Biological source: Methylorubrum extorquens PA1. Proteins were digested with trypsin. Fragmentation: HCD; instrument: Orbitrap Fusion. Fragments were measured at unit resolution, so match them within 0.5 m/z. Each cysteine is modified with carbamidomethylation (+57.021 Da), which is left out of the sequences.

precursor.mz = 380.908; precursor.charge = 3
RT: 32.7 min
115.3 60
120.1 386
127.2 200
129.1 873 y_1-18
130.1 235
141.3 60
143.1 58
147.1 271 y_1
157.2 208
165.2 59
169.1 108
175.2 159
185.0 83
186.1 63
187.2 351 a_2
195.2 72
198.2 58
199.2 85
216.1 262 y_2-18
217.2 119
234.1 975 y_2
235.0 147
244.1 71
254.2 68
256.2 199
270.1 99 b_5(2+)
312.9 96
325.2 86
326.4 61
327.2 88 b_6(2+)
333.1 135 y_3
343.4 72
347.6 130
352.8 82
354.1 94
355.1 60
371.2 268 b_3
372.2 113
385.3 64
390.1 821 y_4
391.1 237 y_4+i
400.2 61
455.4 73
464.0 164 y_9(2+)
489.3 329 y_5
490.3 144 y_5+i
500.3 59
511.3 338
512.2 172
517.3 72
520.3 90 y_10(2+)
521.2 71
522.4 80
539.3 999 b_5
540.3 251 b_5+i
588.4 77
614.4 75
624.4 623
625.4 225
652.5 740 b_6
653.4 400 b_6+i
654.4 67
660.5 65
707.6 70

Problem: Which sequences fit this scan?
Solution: TLRPALVGVSK (very high, 99%)

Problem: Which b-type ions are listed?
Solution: b3, b5 and b6.

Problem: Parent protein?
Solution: Protein GrpE (grpE, A0A2N9AZI5), residues 176 to 186.

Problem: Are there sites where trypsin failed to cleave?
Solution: The peptide contains none.